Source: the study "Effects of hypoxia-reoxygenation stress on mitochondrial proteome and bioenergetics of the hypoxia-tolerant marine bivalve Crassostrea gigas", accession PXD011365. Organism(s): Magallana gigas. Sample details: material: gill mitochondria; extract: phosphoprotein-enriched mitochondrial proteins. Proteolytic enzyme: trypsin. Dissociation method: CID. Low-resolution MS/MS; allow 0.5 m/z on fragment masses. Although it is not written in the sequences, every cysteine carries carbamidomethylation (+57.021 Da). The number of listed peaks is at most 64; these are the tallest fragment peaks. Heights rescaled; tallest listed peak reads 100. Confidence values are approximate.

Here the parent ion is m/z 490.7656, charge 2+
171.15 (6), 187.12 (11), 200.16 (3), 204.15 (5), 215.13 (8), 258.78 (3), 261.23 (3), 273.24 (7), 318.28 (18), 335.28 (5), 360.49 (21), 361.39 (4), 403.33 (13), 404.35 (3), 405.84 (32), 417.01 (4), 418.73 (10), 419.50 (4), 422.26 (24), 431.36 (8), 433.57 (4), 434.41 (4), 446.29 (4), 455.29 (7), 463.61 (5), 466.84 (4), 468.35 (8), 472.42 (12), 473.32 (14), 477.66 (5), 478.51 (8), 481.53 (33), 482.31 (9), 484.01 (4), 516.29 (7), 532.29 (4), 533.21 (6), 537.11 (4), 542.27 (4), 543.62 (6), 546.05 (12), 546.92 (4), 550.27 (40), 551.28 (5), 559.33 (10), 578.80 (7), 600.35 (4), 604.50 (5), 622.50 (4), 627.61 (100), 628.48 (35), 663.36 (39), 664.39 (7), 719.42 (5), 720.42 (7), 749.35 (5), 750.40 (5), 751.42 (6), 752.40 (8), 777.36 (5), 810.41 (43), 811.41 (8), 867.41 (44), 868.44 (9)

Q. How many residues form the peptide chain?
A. 9 amino acid residues.

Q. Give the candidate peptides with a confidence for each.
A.
- IGFLQSMGK, probability 0.99

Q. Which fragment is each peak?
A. 204.15 y2 | 335.28 y3 | 422.26 y4 | 550.27 y5 | 663.36 y6 | 810.41 y7 | 405.84 y7^2 | 867.41 y8 | 171.15 b2 | 318.28 b3 | 431.36 b4 | 559.33 b5 | 777.36 b7 | 187.12 y2-NH3 | 532.29 y5-H2O | 533.21 y5-NH3 | 542.27 b5-NH3 | 481.53 p-H2O^2 | 551.28 y5 13C | 664.39 y6 13C | 811.41 y7 13C | 868.44 y8 13C

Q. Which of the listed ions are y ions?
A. y2, y3, y4, y5, y6, y7 and y8.

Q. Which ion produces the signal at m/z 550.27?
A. m/z 550.27 is identified as y5, representing the last 5 residues (QSMGK), charge 1+.

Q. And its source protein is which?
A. Uncharacterized protein (A0A8W8JAK6), residues 220 to 228; it is shared, with other genes numbering 9.